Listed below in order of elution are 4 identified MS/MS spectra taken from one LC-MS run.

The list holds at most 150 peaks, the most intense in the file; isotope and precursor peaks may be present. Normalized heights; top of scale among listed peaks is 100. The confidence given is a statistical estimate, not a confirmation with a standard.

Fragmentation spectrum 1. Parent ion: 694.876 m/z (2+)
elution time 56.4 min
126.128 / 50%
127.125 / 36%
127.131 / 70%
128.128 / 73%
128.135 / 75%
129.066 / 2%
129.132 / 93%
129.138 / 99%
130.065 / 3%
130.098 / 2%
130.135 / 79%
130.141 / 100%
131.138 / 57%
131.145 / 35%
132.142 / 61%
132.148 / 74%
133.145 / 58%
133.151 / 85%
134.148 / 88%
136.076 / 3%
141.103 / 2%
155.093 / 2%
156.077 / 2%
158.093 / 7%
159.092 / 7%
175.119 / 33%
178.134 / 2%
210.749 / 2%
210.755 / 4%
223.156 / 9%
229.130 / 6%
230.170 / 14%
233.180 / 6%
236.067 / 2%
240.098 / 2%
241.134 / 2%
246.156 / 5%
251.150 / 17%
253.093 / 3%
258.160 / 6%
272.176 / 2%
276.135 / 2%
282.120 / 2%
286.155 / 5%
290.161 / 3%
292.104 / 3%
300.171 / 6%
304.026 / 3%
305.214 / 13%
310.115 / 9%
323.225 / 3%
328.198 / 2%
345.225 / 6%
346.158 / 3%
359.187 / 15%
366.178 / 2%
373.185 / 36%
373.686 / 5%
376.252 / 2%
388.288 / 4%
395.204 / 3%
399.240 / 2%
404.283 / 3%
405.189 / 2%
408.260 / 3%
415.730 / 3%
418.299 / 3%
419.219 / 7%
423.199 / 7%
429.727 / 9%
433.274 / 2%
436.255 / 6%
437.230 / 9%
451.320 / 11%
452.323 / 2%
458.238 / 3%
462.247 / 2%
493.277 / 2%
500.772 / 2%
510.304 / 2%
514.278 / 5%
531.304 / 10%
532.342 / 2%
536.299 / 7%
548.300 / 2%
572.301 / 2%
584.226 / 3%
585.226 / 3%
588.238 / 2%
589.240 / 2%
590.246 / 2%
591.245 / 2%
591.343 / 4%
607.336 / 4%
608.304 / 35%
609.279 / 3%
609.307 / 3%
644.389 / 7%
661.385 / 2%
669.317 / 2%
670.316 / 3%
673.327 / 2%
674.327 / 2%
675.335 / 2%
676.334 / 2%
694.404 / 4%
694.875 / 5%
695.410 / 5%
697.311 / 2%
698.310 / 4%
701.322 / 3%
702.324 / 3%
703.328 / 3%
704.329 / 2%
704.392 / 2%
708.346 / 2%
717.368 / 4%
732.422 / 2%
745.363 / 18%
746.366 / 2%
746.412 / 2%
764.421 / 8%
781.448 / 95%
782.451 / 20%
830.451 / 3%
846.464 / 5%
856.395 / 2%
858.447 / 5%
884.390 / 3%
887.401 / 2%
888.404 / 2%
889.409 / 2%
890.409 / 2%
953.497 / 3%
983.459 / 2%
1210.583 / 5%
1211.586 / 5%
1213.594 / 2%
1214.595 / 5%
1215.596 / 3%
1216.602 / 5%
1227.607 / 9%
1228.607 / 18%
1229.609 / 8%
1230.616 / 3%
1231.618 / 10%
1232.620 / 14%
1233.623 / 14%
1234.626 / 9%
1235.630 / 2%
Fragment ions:
175.119: y1 +R
246.156: y2 +A
345.225: y3 +V
531.304: y4 +W
644.389: y5 +L
781.448: y6 +H
953.497: y8 +GD
436.255: b1 +[TMTpro]-M
493.277: b2 +G
608.304: b3 +D
745.363: b4 +H
373.185: b4^2
858.447: b5 +L
429.727: b5^2
572.301: b7^2 +WV
158.093: y1-17
229.130: y2-17
328.198: y3-17
514.278: y4-17
764.421: y6-17
408.260: a1
717.368: a4
830.451: a5
694.875: precursor^2
223.156: internal HL-28
251.150: internal HL
253.093: internal DH
258.160: internal WV-28
272.176: internal LW-28
286.155: internal WV
300.171: internal LW
310.115: internal GDH
366.178: internal DHL
399.240: internal LWV
423.199: internal GDHL
437.230: internal HLW
536.299: internal HLWV
159.092: Imm-W
305.214: intact tag
126.128: tag reporter
127.125: tag reporter
127.131: tag reporter
128.128: tag reporter
128.135: tag reporter
129.132: tag reporter
129.138: tag reporter
130.135: tag reporter
130.141: tag reporter
131.138: tag reporter
131.145: tag reporter
132.142: tag reporter
132.148: tag reporter
133.145: tag reporter
133.151: tag reporter
134.148: tag reporter
373.686: b4^2 M+1
609.307: b3 M+1
746.366: b4 M+1
782.451: y6 M+1
Best hit: [TMTpro]-MGDHLWVAR, high
Modified residues: a TMTpro tag on the N-terminus | Bond coverage: 8 of 8 | Residues the ladder does not order: none

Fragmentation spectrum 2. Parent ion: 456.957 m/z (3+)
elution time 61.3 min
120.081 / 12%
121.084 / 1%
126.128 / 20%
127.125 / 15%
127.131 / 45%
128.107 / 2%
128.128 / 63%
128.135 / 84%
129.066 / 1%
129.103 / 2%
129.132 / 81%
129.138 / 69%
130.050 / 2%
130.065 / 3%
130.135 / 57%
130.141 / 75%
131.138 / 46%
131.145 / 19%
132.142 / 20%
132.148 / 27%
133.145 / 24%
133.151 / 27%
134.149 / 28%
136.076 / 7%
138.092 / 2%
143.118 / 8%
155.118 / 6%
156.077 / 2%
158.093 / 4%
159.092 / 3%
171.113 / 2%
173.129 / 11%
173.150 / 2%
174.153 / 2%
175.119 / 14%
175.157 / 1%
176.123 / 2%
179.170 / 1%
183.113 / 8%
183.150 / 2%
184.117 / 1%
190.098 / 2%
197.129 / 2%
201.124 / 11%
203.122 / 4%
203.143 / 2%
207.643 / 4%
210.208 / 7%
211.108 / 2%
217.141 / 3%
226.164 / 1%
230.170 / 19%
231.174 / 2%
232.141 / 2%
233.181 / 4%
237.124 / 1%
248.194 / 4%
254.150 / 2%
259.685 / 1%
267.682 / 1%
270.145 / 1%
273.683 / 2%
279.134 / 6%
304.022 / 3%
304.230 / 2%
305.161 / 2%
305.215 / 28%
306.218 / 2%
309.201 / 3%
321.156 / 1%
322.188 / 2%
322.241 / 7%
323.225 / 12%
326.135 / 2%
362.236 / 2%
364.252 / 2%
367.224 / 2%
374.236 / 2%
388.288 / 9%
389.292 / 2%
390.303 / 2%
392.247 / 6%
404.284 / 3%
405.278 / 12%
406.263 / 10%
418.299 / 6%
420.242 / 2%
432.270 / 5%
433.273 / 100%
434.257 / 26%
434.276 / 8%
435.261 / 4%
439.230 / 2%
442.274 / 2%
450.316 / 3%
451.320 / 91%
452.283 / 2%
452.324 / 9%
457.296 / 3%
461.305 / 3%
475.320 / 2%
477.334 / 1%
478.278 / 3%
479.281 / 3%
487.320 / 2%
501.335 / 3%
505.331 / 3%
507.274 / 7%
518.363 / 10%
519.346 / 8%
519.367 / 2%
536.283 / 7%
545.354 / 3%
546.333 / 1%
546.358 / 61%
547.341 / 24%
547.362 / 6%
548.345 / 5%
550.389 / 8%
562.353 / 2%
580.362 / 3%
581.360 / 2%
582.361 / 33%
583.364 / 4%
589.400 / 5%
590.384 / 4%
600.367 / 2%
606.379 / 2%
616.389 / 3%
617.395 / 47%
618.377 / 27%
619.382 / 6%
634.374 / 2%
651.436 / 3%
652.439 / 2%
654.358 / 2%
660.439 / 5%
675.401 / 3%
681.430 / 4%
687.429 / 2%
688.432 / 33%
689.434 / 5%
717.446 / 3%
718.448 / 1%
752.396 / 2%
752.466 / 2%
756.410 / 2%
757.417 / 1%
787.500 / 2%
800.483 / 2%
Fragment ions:
451.320: y1 +K[TMTpro]
226.164: y1^2
582.361: y2 +M
681.430: y3 +V
752.466: y4 +A
433.273: b1 +[TMTpro]-Q
546.358: b2 +I
617.395: b3 +A
688.432: b4 +A
787.500: b5 +V
600.367: b3-17
405.278: a1
518.363: a2
589.400: a3
660.439: a4
143.118: internal AV-28
171.113: internal AV
305.215: intact tag
126.128: tag reporter
127.125: tag reporter
127.131: tag reporter
128.128: tag reporter
128.135: tag reporter
129.132: tag reporter
129.138: tag reporter
130.135: tag reporter
130.141: tag reporter
131.138: tag reporter
131.145: tag reporter
132.142: tag reporter
132.148: tag reporter
133.145: tag reporter
133.151: tag reporter
134.149: tag reporter
306.218: intact tag M+1
434.276: b1 M+1
452.324: y1 M+1
519.367: a2 M+1
547.362: b2 M+1
583.364: y2 M+1
689.434: b4 M+1
Best hit: [TMTpro]-QIAAVMK[TMTpro], high
Modified residues: a TMTpro tag on the N-terminus and a TMTpro tag on K7 | Bond coverage: 6 of 6 | Residues the ladder does not order: none

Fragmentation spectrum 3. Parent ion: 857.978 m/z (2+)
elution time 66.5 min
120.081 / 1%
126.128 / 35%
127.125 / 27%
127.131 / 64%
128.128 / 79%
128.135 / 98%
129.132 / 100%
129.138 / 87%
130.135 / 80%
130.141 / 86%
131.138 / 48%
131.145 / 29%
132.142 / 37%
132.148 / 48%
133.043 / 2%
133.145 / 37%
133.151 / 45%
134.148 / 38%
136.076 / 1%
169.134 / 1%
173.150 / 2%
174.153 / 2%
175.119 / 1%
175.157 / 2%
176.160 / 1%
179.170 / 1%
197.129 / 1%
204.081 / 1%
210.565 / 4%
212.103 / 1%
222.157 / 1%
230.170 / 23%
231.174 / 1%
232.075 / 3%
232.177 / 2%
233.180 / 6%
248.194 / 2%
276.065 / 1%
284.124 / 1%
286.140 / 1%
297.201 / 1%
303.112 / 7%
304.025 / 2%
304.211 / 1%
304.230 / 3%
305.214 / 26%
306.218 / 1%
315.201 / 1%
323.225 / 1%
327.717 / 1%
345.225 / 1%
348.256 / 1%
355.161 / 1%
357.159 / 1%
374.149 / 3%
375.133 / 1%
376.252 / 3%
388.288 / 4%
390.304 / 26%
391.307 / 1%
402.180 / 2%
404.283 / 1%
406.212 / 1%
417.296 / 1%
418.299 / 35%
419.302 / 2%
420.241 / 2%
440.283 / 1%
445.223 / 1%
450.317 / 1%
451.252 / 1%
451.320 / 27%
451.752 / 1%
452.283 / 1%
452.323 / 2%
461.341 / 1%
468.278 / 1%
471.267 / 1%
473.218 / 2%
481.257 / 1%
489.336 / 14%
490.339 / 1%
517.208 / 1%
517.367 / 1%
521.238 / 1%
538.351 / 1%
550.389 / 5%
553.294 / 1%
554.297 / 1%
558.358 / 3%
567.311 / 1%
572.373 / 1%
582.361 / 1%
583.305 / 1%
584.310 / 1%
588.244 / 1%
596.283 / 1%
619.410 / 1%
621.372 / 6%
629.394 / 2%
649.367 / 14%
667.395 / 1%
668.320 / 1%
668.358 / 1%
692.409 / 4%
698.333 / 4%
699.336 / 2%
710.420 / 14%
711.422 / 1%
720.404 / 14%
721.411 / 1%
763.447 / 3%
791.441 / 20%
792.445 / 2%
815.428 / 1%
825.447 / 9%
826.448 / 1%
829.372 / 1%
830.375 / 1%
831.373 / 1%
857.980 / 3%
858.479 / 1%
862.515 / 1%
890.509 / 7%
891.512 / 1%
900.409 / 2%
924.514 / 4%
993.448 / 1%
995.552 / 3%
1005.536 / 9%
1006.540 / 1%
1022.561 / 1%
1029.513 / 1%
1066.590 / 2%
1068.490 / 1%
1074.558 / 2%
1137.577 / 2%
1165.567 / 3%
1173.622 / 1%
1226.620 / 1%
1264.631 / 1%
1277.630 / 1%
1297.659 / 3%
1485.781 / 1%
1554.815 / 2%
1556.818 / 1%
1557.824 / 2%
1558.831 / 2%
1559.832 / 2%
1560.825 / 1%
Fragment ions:
451.320: y1 +K[TMTpro]
550.389: y2 +V
710.420: y3 +C[Carbamidomethyl]
825.447: y4 +D
924.514: y5 +V
995.552: y6 +A
1066.590: y7 +A
1226.620: y8 +C[Carbamidomethyl]
1297.659: y9 +A
418.299: b1 +[TMTpro]-I
489.336: b2 +A
649.367: b3 +C[Carbamidomethyl]
720.404: b4 +A
791.441: b5 +A
890.509: b6 +V
1005.536: b7 +D
1165.567: b8 +C[Carbamidomethyl]
1264.631: b9 +V
692.409: y3-18
390.304: a1
461.341: a2
621.372: a3
763.447: a5
862.515: a6
1137.577: a8
857.980: precursor^2
204.081: internal AC[Carbamidomethyl]-28
232.075: internal AC[Carbamidomethyl]
276.065: internal DC[Carbamidomethyl]
286.140: internal AVD
303.112: internal AC[Carbamidomethyl]A
374.149: internal AC[Carbamidomethyl]AA
375.133: internal VDC[Carbamidomethyl]
402.180: internal C[Carbamidomethyl]AAV
133.043: Imm-C(cam)
305.214: intact tag
126.128: tag reporter
127.125: tag reporter
127.131: tag reporter
128.128: tag reporter
128.135: tag reporter
129.132: tag reporter
129.138: tag reporter
130.135: tag reporter
130.141: tag reporter
131.138: tag reporter
131.145: tag reporter
132.142: tag reporter
132.148: tag reporter
133.145: tag reporter
133.151: tag reporter
134.148: tag reporter
306.218: intact tag M+1
391.307: a1 M+1
419.302: b1 M+1
452.323: y1 M+1
490.339: b2 M+1
711.422: y3 M+1
721.411: b4 M+1
792.445: b5 M+1
826.448: y4 M+1
858.479: precursor^2 M+1
891.512: b6 M+1
1006.540: b7 M+1
Best hit: [TMTpro]-IAC[Carbamidomethyl]AAVDC[Carbamidomethyl]VK[TMTpro], high
Modified residues: a TMTpro tag on the N-terminus, carbamidomethylation on C3, carbamidomethylation on C8 and a TMTpro tag on K10 | Bond coverage: 9 of 9 | Residues the ladder does not order: none

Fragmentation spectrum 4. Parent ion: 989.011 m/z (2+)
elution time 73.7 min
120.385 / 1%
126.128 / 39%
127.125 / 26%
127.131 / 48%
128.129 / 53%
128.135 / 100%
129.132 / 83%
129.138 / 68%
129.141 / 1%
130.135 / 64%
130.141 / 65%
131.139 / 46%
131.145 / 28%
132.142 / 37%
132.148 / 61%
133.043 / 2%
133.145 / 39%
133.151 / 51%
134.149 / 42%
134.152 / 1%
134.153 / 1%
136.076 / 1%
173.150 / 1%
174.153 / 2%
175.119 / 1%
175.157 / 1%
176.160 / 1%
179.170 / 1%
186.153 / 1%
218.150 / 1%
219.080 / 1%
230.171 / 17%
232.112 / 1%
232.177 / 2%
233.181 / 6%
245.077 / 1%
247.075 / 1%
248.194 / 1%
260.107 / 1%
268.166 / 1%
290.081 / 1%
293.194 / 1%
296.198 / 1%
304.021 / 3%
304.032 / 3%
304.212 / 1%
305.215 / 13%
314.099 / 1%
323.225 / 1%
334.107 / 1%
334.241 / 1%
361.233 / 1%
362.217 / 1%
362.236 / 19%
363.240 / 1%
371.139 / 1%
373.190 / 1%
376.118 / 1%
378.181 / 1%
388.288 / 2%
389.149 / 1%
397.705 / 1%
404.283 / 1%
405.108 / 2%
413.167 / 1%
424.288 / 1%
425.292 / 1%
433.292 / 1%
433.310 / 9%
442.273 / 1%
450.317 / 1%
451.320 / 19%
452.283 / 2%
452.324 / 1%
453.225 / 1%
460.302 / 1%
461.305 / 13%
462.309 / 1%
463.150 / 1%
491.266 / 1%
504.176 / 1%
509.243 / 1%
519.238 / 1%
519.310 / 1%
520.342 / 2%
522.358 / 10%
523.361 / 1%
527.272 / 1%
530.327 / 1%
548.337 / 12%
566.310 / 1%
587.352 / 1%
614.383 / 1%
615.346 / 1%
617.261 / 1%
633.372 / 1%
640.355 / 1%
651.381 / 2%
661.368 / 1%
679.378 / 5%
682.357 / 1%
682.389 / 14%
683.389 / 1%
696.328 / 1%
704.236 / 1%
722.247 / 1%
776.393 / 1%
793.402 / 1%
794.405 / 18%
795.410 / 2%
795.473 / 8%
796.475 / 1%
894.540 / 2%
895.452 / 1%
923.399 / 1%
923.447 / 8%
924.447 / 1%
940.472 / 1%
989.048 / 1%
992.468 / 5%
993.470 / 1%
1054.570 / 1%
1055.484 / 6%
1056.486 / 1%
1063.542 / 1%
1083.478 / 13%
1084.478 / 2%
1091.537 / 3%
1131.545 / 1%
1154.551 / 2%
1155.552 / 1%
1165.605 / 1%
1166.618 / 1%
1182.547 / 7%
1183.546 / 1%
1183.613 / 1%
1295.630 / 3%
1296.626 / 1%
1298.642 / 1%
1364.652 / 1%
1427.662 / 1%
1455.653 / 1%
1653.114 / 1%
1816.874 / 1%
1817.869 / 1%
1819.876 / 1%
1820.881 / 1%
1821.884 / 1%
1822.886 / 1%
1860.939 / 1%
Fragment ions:
451.320: y1 +K[TMTpro]
522.358: y2 +A
682.389: y3 +C[Carbamidomethyl]
795.473: y4 +L
894.540: y5 +V
1054.570: y6 +C[Carbamidomethyl]
1183.613: y7 +E
1298.642: y8 +D
362.236: b1 +[TMTpro]-G
461.305: b2 +V
548.337: b3 +S
679.378: b4 +M
794.405: b5 +D
923.447: b6 +E
1083.478: b7 +C[Carbamidomethyl]
1182.547: b8 +V
1295.630: b9 +L
1455.653: b10 +C[Carbamidomethyl]
1165.605: y7-18
530.327: b3-18
661.368: b4-18
776.393: b5-18
334.241: a1
433.310: a2
520.342: a3
651.381: a4
895.452: a6
1055.484: a7
1154.551: a8
1427.662: a10
219.080: internal SM
232.112: internal C[Carbamidomethyl]V-28
245.077: internal DE
247.075: internal MD
260.107: internal C[Carbamidomethyl]V
290.081: internal EC[Carbamidomethyl]
334.107: internal SMD
371.139: internal EC[Carbamidomethyl]V-18
373.190: internal C[Carbamidomethyl]VL
376.118: internal MDE
389.149: internal EC[Carbamidomethyl]V
405.108: internal DEC[Carbamidomethyl]
463.150: internal SMDE
504.176: internal DEC[Carbamidomethyl]V
133.043: Imm-C(cam)
305.215: intact tag
126.128: tag reporter
127.125: tag reporter
127.131: tag reporter
128.129: tag reporter
128.135: tag reporter
129.132: tag reporter
129.138: tag reporter
129.141: tag reporter
130.135: tag reporter
130.141: tag reporter
131.139: tag reporter
131.145: tag reporter
132.142: tag reporter
132.148: tag reporter
133.145: tag reporter
133.151: tag reporter
134.149: tag reporter
134.152: tag reporter
134.153: tag reporter
363.240: b1 M+1
452.324: y1 M+1
462.309: b2 M+1
523.361: y2 M+1
683.389: y3 M+1
795.410: b5 M+1
796.475: y4 M+1
924.447: b6 M+1
1056.486: a7 M+1
1084.478: b7 M+1
1155.552: a8 M+1
1166.618: y7-18 M+1
1183.546: b8 M+1
1296.626: b9 M+1
Best hit: [TMTpro]-GVSMDEC[Carbamidomethyl]VLC[Carbamidomethyl]AK[TMTpro], high
Modified residues: a TMTpro tag on the N-terminus, carbamidomethylation on C7, carbamidomethylation on C10 and a TMTpro tag on K12 | Bond coverage: 11 of 11 | Residues the ladder does not order: none

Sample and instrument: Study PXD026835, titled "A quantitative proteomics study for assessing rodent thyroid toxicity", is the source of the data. Origin (species): Rattus norvegicus. The proteins had been digested by trypsin. Fragmentation: HCD; instrument: Q Exactive HF.